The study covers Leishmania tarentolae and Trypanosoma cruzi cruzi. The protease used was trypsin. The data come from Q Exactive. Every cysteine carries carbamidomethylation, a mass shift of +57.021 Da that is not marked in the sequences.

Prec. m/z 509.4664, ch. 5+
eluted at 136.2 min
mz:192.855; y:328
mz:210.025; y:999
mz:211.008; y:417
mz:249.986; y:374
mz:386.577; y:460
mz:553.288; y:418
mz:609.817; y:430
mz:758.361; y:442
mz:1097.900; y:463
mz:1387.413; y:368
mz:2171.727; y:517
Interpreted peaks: {"y8^2": 553.288, "y9^2": 609.817, "b7": 758.361}
Top candidate: SVMHFGVPIQQTIDEFVFRHR (60%)